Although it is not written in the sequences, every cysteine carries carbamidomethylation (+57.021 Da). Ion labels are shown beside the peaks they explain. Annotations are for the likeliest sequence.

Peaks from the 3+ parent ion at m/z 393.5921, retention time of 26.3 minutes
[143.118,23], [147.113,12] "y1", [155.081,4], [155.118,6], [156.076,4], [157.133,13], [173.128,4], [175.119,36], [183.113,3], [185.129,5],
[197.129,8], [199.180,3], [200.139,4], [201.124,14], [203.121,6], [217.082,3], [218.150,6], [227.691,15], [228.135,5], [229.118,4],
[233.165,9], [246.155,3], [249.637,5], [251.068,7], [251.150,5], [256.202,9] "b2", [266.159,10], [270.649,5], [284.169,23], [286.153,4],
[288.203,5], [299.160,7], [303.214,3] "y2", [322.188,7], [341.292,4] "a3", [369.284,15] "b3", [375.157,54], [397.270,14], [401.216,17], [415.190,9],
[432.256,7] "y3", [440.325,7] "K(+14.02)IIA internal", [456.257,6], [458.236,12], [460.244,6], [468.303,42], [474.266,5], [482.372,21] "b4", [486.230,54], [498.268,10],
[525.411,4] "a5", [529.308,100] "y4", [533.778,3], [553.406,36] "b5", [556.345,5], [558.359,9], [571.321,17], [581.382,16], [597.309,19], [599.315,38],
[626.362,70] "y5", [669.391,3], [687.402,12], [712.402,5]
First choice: IK(+14.02)IIAPPERK (0.85)
Chemical formula: C55H99N15O13 | Precursor error: -0.2 ppm | Precursor neutral mass: 1177.754 Da | Order not shown by the fragments: I1-K2

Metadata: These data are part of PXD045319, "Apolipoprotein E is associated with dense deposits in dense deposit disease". Sample organism: Homo sapiens. Experimental condition: material: laser-microdissected glomeruli (FFPE kidney biopsy); clinical group: C3 glomerulonephritis. Proteolysis was carried out with trypsin.